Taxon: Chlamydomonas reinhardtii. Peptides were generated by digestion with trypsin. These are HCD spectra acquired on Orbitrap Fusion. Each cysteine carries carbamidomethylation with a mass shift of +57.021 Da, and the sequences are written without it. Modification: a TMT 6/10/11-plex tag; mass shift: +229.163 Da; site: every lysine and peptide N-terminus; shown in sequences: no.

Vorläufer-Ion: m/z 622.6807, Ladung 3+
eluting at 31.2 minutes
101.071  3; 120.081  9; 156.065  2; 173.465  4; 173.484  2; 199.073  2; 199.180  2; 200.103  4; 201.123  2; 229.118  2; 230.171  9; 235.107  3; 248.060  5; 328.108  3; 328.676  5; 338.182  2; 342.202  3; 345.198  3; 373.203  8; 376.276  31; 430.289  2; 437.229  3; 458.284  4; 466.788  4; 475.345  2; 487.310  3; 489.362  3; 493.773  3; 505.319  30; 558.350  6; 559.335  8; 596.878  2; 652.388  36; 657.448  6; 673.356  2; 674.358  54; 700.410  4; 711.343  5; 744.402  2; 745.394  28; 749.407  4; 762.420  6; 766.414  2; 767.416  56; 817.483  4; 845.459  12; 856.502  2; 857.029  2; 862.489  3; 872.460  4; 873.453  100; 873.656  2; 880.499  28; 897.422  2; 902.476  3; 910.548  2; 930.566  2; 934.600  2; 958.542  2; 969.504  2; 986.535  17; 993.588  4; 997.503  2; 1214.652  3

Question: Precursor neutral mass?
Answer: 1865.020 Da, found by subtracting 1.00728 from the m/z and multiplying the difference by 3.

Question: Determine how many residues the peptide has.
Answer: 12 residues in total.

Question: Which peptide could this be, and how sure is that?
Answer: DLTDAQILDFEK, firm, 99%

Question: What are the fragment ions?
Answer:
101.071 Imm-Q
120.081 Imm-F
200.103 int. AQ
201.123 int. LD-CO
229.118 int. LD
230.171 whole tag
342.202 int. ILD
345.198 b1+
376.276 y1+
430.289 a2+
458.284 b2+
487.310 y2-H2O+
505.319 y2+
559.335 b3+
652.388 y3+
674.358 b4+
745.394 b5+
749.407 y4-H2O+
767.416 y4+
845.459 a6+
862.489 y5-H2O+
873.453 b6+
880.499 y5+
958.542 a7+
969.504 b7-NH3+
986.535 b7+
993.588 y6+
1214.652 b9+

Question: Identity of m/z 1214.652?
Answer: Peak m/z 1214.652 -> b9+: the first 9 residues (DLTDAQILD), charge 1+.

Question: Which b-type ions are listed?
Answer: b1, b2, b3, b4, b5, b6, b7 and b9.

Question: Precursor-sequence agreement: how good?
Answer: The calculated m/z equals 622.6802; accordingly, the error equals +0.8 ppm.